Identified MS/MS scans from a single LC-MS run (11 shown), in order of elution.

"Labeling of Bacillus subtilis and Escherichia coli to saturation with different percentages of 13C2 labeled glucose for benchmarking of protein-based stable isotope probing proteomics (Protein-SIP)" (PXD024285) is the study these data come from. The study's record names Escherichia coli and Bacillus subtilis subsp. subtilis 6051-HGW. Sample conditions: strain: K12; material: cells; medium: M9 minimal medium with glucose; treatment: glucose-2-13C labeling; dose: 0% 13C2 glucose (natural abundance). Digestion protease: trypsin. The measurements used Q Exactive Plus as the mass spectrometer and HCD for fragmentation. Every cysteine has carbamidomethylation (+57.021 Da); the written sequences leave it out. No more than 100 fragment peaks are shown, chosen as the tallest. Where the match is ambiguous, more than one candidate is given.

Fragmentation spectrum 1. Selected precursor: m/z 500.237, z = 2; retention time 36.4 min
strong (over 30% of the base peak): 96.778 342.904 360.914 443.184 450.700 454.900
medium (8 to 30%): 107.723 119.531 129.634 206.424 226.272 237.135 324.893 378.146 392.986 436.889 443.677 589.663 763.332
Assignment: VHEAQMER
Assignment confidence: 0.90
Competing matches: none found
Fragment annotation: [(237.135, "b2"), (450.700, "y7++"), (763.332, "y6")]

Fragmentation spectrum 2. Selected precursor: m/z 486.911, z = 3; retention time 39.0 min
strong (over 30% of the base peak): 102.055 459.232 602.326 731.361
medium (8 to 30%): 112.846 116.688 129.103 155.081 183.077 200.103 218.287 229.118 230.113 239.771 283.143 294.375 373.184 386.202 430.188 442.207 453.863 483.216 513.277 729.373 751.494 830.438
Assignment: AQTQAEVEAQQQK
Assignment confidence: 0.90
Competing matches: none found
Fragment annotation: [(102.055, "imm. E"), (129.103, "y1-H2O"), (183.077, "b2-NH3"), (200.103, "b2"), (283.143, "b3-H2O"), (386.202, "y3-NH3"), (483.216, "b5-NH3"), (513.277, "y4-H2O"), (602.326, "y5"), (731.361, "y6"), (830.438, "y7")]

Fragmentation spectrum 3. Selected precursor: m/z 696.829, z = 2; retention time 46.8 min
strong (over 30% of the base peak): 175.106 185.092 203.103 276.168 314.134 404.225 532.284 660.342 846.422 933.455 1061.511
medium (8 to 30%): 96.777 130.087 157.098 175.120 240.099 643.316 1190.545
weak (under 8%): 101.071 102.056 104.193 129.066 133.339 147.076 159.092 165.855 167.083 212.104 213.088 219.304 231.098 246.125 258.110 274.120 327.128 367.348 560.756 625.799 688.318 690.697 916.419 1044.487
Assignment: TTEQSWQQQTR
Assignment confidence: 0.99
Competing matches: none found
Fragment annotation: [(101.071, "imm. Q"), (102.056, "imm. E"), (159.092, "imm. W"), (175.106, "a2"), (175.120, "y1"), (185.092, "b2-H2O"), (203.103, "b2"), (213.088, "internal TE-H2O"), (231.098, "internal TE"), (240.099, "internal EQ-H2O"), (246.125, "internal SW-CO"), (258.110, "internal EQ"), (274.120, "internal SW"), (276.168, "y2"), (314.134, "b3-H2O"), (404.225, "y3"), (532.284, "y4"), (643.316, "y5-NH3"), (660.342, "y5"), (688.318, "prec-NH3++"), (846.422, "y6"), (916.419, "y7-NH3"), (933.455, "y7"), (1044.487, "y8-NH3"), (1061.511, "y8"), (1190.545, "y9")]

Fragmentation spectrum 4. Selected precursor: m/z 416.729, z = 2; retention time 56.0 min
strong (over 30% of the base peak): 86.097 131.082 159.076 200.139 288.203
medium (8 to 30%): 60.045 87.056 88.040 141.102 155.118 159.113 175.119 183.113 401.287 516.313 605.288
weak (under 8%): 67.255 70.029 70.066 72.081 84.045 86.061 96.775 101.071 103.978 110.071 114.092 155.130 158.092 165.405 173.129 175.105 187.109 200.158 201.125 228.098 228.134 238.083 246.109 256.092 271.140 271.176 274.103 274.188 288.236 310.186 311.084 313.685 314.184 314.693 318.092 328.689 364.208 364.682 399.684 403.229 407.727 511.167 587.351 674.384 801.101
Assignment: SASADILR
Assignment confidence: 0.99
Competing matches: none found
Fragment annotation: [(60.045, "a1"), (86.097, "imm. L/I"), (88.040, "imm. D"), (131.082, "a2"), (158.092, "y1-NH3"), (159.076, "b2"), (175.119, "y1"), (228.098, "b3-H2O"), (246.109, "b3"), (256.092, "internal SAD-H2O"), (271.176, "y2-NH3"), (274.103, "internal SAD"), (288.203, "y2"), (328.689, "y6-H2O++"), (364.208, "y7-H2O++"), (401.287, "y3"), (407.727, "prec-H2O++"), (516.313, "y4"), (587.351, "y5"), (674.384, "y6")]

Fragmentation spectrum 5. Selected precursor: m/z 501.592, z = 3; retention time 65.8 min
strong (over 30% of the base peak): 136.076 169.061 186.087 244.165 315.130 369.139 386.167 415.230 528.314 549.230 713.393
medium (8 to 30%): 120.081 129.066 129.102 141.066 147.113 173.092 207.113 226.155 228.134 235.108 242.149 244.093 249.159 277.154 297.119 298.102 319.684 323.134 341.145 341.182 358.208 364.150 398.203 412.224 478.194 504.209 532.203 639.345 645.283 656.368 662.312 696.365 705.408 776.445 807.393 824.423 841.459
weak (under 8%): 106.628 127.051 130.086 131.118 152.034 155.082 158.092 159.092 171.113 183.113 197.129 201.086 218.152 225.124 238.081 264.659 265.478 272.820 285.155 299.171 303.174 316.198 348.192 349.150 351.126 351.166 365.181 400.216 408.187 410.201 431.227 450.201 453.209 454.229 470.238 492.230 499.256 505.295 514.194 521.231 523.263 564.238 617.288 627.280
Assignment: ANEAYLQGQLGNPK
Assignment confidence: 0.99
Competing matches: none found
Fragment annotation: [(129.102, "y1-H2O"), (130.086, "y1-NH3"), (136.076, "imm. Y"), (147.113, "y1"), (158.092, "a2"), (169.061, "b2-NH3"), (171.113, "internal LG"), (173.092, "internal EA-CO"), (186.087, "b2"), (201.086, "internal EA"), (207.113, "internal AY-CO"), (226.155, "y2-H2O"), (235.108, "internal AY"), (242.149, "internal LQ"), (244.093, "internal NE"), (244.165, "y2"), (249.159, "internal YL-CO"), (264.659, "y5++"), (277.154, "internal YL"), (285.155, "internal LGN"), (297.119, "b3-H2O"), (298.102, "b3-NH3"), (315.130, "b3"), (341.182, "y3-NH3"), (348.192, "internal AYL"), (358.208, "y3"), (364.150, "internal EAY"), (369.139, "b4-NH3"), (386.167, "b4"), (398.203, "y4-NH3"), (415.230, "y4"), (478.194, "internal NEAY"), (528.314, "y5"), (532.203, "b5-NH3"), (549.230, "b5"), (639.345, "y6-NH3"), (645.283, "b6-NH3"), (656.368, "y6"), (662.312, "b6"), (696.365, "y7-NH3"), (713.393, "y7"), (824.423, "y8-NH3"), (841.459, "y8")]
Probably mixed in: GAVASLTSVAK (2+, m/z 502.29): b2 129.066, y2 218.152, b3 228.134, b4 299.171, y5 505.295, y8 776.445

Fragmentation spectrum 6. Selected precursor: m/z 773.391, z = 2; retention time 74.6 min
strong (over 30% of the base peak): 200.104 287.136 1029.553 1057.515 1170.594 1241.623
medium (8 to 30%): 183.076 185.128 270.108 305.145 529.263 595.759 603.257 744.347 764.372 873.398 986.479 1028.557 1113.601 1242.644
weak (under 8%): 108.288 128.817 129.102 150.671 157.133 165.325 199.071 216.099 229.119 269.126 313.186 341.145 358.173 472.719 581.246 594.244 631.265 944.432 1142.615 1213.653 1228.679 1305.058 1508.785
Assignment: IETRDEELALAQSA
Assignment confidence: 0.90
Competing matches: none found
Fragment annotation: [(157.133, "internal LA-CO"), (185.128, "internal LA"), (200.104, "internal AQ"), (216.099, "internal QS"), (287.136, "y3-H2O"), (305.145, "y3"), (313.186, "internal LAQ"), (358.173, "y4-H2O"), (529.263, "b9++"), (744.347, "b6"), (764.372, "prec-H2O++"), (873.398, "b7"), (986.479, "b8"), (1057.515, "b9"), (1170.594, "b10"), (1241.623, "b11")]

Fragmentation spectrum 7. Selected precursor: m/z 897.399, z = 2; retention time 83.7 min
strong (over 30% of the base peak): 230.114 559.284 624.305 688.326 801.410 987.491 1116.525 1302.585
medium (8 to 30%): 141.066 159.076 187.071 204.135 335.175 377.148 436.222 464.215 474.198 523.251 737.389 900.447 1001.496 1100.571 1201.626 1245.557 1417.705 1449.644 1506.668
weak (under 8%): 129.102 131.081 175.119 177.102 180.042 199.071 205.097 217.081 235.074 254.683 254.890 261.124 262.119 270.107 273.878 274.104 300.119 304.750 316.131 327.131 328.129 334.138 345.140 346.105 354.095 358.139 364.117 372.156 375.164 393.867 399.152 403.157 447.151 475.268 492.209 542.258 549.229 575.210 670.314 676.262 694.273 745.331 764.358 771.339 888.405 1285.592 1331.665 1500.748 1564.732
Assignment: ASEGFGEDTYLTSTMGK
Assignment confidence: 0.99
Competing matches: none found
Fragment annotation: [(129.102, "y1-H2O"), (131.081, "a2"), (141.066, "b2-H2O"), (159.076, "b2"), (177.102, "internal GF-CO"), (187.071, "internal EG"), (199.071, "internal SE-H2O"), (204.135, "y2"), (205.097, "internal GF"), (217.081, "internal SE"), (262.119, "internal GFG"), (270.107, "b3-H2O"), (274.104, "internal SEG"), (316.131, "internal EGF-H2O"), (327.131, "b4-H2O"), (334.138, "internal EGF"), (335.175, "y3"), (345.140, "b4"), (436.222, "y4"), (464.215, "a5"), (474.198, "b5-H2O"), (492.209, "b5"), (523.251, "y5"), (549.229, "b6"), (624.305, "y6"), (737.389, "y7"), (745.331, "y14-NH3++"), (888.405, "prec-H2O++"), (900.447, "y8"), (1001.496, "y9"), (1116.525, "y10"), (1245.557, "y11"), (1302.585, "y12"), (1449.644, "y13"), (1506.668, "y14")]
Probably mixed in: TQM[Oxidation]SETIWLEPASER (2+, m/z 897.42): y1 175.119, b2 230.114, b3 377.148, y5 559.284, y6 688.326, b6 694.273, y7 801.410, y8 987.491, y9 1100.571, y10 1201.626, y13 1564.732

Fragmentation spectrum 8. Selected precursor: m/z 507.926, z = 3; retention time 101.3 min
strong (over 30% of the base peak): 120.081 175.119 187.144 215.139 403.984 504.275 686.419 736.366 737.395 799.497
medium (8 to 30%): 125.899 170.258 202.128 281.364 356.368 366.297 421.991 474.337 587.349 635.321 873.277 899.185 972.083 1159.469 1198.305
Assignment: LTLTMPETMSIER
Assignment confidence: 0.90
Competing matches: none found
Fragment annotation: [(175.119, "y1"), (187.144, "a2"), (215.139, "b2"), (504.275, "y4"), (635.321, "y5"), (736.366, "y6")]

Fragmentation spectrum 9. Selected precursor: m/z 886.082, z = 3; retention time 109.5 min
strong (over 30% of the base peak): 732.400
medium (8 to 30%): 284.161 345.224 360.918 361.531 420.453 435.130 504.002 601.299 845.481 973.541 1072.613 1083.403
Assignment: QYCPVCGSMPVSSMVQIGTTQGLR
Assignment confidence: 0.90
Competing matches: none found
Fragment annotation: [(284.161, "internal PVS"), (345.224, "y3"), (435.130, "b3-NH3"), (601.299, "internal PVSSMV"), (732.400, "y7"), (845.481, "y8"), (973.541, "y9"), (1072.613, "y10"), (1083.403, "b9")]

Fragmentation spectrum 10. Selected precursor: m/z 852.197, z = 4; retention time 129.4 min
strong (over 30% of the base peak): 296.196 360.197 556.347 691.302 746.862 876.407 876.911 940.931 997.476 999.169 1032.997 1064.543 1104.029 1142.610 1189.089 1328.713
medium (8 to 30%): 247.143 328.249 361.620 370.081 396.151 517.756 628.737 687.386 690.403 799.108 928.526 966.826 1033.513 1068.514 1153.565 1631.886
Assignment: ITPVVFIMKAVAAALEQMPRFNSSLSEDGQR
Assignment confidence: 0.90
Competing matches: none found
Fragment annotation: [(247.143, "internal VF"), (296.196, "internal PVV"), (360.197, "y3"), (556.347, "internal PVVFI"), (687.386, "internal PVVFIM"), (691.302, "y6"), (746.862, "y13++"), (876.407, "y15++"), (876.911, "y15++ iso1"), (940.931, "y16++"), (997.476, "y17++"), (999.169, "y27+++"), (1032.997, "y18++"), (1064.543, "y29+++"), (1068.514, "y19++"), (1104.029, "y20++"), (1153.565, "y21++"), (1189.089, "y22++")]

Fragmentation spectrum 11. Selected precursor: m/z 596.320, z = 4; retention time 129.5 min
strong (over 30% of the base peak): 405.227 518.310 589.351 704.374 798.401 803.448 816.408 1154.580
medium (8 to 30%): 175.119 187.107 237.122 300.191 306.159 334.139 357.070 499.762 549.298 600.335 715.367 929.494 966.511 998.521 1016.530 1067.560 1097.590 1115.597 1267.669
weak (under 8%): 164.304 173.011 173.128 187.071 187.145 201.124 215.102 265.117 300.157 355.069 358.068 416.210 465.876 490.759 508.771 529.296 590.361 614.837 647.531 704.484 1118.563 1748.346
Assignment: KGETLADTISVISTYVDAIVMR
Assignment confidence: 0.99
Competing matches: none found
Fragment annotation: [(173.128, "internal IS-CO"), (175.119, "y1"), (187.071, "internal GE"), (187.107, "internal SV"), (201.124, "internal IS"), (215.102, "internal VD"), (237.122, "internal TY-CO"), (265.117, "internal TY"), (300.157, "internal LAD"), (300.191, "internal ISV"), (306.159, "y2"), (405.227, "y3"), (416.210, "b4"), (499.762, "b10-H2O++"), (508.771, "b10++"), (518.310, "y4"), (529.296, "b5"), (549.298, "b11-H2O++"), (589.351, "y5"), (600.335, "b6"), (614.837, "b12++"), (704.374, "y6"), (715.367, "b7"), (798.401, "b8-H2O"), (803.448, "y7"), (816.408, "b8"), (929.494, "b9"), (966.511, "y8"), (998.521, "b10-H2O"), (1016.530, "b10"), (1067.560, "y9"), (1097.590, "b11-H2O"), (1115.597, "b11"), (1118.563, "y21-H2O++"), (1154.580, "y10"), (1267.669, "y11")]